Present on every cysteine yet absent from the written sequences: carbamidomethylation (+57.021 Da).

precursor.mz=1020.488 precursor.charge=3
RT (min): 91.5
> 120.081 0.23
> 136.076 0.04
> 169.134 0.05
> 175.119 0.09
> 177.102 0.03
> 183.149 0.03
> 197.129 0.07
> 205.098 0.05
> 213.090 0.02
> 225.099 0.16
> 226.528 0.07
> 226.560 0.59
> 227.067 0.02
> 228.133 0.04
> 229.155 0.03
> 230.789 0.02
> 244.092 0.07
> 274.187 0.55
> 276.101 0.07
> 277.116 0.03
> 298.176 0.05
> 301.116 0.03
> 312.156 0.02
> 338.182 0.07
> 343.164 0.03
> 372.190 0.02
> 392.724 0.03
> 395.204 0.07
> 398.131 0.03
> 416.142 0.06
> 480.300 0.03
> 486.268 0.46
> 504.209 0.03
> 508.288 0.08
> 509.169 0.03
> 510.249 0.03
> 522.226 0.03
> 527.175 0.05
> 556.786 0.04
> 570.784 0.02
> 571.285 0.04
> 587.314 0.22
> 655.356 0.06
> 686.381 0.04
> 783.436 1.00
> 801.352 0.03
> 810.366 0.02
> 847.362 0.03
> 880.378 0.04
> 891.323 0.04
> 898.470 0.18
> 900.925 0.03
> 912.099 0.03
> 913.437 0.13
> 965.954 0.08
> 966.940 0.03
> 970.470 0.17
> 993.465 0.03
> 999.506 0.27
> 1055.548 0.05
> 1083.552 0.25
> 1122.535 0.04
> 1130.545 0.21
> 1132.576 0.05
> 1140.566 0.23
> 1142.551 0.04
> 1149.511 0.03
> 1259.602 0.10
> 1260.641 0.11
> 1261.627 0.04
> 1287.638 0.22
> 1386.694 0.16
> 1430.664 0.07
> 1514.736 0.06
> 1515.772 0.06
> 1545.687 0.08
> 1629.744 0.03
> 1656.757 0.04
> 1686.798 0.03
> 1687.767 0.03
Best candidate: SHIGLFEEGIGFVQDGNEMTDPVTPDVR
Confidence: 99%
Modified residues: none | Chemical formula: C133H203N35O46S | Monoisotopic mass: 3058.4342 Da | Protein's organism: Fervidobacterium changbaicum | Order taken from the database: S1-H2, P25-D26
Interpreted peaks:
783.44: y7
274.19: y2
486.27: y4
999.51: y9
1083.55: b10
120.08: F immonium
1140.57: b11
587.31: y5
1287.64: b12
1130.55: y10
898.47: y8
970.47: b9
1386.69: b13
225.10: b2
913.44: b8
1259.60: y11
175.12: y1
508.29: b5
1545.69: y14
197.13: int. PV
244.09: int. QD
1430.66: y13
395.20: b4
338.18: b3
655.36: b6
416.14: int. DGNE
1514.74: b14
169.13: int. PV-CO
1055.55: a10
205.10: int. GF
298.18: int. PVT
686.38: y6
228.13: int. VQ
1686.80: b16
277.12: int. FE
177.10: int. GF-CO
301.12: int. QDG
900.93: b17^2
570.78: b11^2
312.16: int. DPV
372.19: y3-NH3

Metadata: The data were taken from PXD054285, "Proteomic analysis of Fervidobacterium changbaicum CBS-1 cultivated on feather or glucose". The analysed material came from Fervidobacterium changbaicum. Recorded for this sample: strain: CBS-1; genome: CP026721. The enzyme used for digestion was trypsin. Acquisition instrument: Orbitrap Exploris 480.